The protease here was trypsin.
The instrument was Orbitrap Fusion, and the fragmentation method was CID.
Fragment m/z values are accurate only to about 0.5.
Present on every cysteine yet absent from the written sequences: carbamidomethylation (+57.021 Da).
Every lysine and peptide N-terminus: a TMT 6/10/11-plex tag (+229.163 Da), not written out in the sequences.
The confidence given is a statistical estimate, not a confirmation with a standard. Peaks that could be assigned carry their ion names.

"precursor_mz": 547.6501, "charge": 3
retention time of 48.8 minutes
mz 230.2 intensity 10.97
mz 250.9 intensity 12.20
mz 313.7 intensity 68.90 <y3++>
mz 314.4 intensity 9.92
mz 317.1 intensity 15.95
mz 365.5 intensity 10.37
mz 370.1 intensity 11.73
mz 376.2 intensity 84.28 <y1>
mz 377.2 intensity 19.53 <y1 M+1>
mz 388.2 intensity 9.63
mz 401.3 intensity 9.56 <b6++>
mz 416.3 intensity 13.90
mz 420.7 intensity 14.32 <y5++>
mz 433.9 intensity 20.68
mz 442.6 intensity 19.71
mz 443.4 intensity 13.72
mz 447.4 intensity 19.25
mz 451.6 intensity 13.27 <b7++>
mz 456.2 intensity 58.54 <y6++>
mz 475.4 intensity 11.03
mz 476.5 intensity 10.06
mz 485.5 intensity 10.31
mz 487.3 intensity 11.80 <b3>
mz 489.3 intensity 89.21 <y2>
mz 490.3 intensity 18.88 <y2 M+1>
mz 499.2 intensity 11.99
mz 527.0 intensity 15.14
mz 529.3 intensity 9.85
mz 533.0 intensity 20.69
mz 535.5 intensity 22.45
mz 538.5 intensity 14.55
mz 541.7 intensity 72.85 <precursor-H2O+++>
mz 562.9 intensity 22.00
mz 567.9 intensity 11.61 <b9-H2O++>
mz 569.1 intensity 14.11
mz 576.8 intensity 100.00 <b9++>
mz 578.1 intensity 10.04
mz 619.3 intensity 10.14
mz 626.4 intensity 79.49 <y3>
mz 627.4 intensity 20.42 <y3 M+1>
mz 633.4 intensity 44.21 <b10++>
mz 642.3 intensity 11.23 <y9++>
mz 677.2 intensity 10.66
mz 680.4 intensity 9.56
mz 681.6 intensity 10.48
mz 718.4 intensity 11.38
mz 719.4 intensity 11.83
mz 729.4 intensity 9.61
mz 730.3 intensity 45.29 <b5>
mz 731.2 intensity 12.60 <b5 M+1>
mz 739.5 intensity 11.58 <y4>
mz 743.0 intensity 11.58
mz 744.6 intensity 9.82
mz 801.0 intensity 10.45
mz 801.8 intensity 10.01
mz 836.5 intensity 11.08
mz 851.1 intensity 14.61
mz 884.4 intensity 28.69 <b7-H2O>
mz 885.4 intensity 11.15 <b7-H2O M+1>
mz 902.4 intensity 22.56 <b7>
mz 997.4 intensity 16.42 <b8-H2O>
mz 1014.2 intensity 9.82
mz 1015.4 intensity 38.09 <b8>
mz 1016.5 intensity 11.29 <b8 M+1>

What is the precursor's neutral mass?
With 1.00728 as the proton mass, (m/z − 1.00728) × 3 = 1639.928 Da.

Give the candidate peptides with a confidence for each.
1) AGEQDATIHLK (prob. 99%)

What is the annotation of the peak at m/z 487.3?
The peak at m/z 487.3 belongs to b3, i.e. the first 3 residues (AGE), charge 1+.

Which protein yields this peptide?
Neural cell adhesion molecule 1 (NCAM1, P13591), residues 293 to 303.

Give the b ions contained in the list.
b3, b5, b6, b7, b8, b9 and b10.